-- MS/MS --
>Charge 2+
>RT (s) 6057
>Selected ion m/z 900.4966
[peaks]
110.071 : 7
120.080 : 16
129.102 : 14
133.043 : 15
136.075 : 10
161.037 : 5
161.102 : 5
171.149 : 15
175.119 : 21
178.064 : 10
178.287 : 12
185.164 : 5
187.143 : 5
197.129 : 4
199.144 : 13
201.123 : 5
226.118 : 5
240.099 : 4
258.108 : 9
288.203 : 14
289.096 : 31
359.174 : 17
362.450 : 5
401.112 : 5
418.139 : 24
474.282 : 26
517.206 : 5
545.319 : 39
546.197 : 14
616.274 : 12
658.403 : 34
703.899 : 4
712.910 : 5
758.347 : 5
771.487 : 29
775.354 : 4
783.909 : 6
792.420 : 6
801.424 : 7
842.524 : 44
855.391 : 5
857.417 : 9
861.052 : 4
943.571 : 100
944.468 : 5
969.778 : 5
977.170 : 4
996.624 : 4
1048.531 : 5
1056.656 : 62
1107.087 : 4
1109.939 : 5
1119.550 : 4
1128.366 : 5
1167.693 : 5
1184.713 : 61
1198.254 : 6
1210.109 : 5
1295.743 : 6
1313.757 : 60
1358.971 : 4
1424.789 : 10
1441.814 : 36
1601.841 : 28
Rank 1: VVC[+57.0215]QEQLTALLAWIR (99%)
Modifications: carbamidomethylation on C3
Chemical formula: C81H134N22O22S
Calculated mass: 1798.9764 Da
Mass error: +1.3 ppm
Explained intensity: 79%
Protein match: Serine/threonine-protein kinase 11-interacting protein (STK11IP, Q8N1F8)
Organism: Homo sapiens
Precursor neutral mass: 1798.979 Da
Order not fixed by the main ion series: none
Fragment annotation:
943.571 y8
1056.656 y9
1184.713 y10
1313.757 y11
842.524 y7
545.319 y4
1441.814 y12
658.403 y5
289.096 internal-C[+57.0215]Q
771.487 y6
1601.841 y13
474.282 y3
418.139 internal-C[+57.0215]QE
175.119 y1
359.174 b3
133.043 imm(C(cam))
171.149 a2
288.203 y2
546.197 internal-C[+57.0215]QEQ
199.144 b2
616.274 b5
1424.789 y12-NH3
258.108 internal-QE
857.417 b7
801.424 y13++
1295.743 y11-H2O
792.420 y13-H2O++
1167.693 y10-NH3
517.206 internal-VC[+57.0215]QE
240.099 internal-QE-H2O

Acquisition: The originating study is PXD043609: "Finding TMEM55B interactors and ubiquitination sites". The sample analysed here came from Homo sapiens. Recorded for this sample: strain: U2OS; material: cells; genotype: overexpression of TMEM55B-GFP; extract: GFP immunoprecipitation, gel bands. Proteins were digested with trypsin. Instrument: Orbitrap Fusion Lumos (fragmentation by HCD).